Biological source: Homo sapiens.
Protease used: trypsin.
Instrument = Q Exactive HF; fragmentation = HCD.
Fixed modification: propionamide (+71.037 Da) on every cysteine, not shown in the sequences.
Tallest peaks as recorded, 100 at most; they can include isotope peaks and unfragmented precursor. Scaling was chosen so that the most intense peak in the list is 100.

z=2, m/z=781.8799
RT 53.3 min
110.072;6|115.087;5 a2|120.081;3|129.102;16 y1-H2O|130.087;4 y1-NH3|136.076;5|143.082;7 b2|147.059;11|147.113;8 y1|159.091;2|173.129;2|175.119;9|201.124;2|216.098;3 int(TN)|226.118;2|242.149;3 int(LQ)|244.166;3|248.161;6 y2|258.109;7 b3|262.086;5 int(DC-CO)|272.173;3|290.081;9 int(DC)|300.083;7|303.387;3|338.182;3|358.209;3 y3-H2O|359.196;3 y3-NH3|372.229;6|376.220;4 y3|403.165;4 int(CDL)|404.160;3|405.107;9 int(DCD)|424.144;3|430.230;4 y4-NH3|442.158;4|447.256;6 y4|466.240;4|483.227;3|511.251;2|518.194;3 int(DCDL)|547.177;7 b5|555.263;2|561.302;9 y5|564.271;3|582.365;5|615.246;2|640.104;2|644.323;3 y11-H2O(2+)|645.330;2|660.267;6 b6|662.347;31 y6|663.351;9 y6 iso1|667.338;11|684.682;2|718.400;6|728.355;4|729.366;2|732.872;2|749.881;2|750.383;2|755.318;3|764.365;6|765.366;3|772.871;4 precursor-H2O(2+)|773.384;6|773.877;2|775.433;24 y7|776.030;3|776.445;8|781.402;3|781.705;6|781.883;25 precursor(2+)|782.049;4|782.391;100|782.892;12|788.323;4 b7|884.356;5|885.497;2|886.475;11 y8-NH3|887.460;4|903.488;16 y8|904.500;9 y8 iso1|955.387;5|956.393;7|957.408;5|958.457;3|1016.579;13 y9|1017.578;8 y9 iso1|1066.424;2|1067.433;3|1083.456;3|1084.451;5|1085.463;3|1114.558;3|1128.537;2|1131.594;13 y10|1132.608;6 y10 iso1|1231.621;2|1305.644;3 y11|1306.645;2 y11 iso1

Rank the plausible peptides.
AADCDLQITNAQTK (99%)

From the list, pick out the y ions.
y1, y2, y3, y4, y5, y6, y7, y8, y9, y10 and y11.

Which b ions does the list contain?
b2, b3, b5, b6 and b7.

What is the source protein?
E3 ubiquitin-protein ligase RBBP6 (RBBP6, Q7Z6E9), residues 41 to 54.

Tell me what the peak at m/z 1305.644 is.
At m/z 1305.644: y11, corresponding to the last 11 residues (CDLQITNAQTK), charge 1+.